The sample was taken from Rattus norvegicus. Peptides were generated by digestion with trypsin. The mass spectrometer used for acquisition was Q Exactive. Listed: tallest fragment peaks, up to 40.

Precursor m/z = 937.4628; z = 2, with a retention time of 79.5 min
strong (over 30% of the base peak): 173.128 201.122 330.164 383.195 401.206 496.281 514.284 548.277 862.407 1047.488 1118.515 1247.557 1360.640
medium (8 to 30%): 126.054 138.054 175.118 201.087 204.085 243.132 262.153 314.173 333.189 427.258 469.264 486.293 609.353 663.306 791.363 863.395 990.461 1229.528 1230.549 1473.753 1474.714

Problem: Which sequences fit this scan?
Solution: SIEALLEAGQAQDSQASR (confident, 99%)

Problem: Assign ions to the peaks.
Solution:
a2: 173.128
y1: 175.118
internal EA: 201.087
b2: 201.122
internal IE: 243.132
y2: 262.153
internal IEA: 314.173
b3: 330.164
y3: 333.189
b4-H2O: 383.195
b4: 401.206
internal IEAL: 427.258
a5: 486.293
b5-H2O: 496.281
b5: 514.284
y5: 548.277
b6-H2O: 609.353
y6: 663.306
y7: 791.363
y8: 862.407
y9: 990.461
y10: 1047.488
y11: 1118.515
y12-H2O: 1229.528
y12-NH3: 1230.549
y12: 1247.557
y13: 1360.640
y14: 1473.753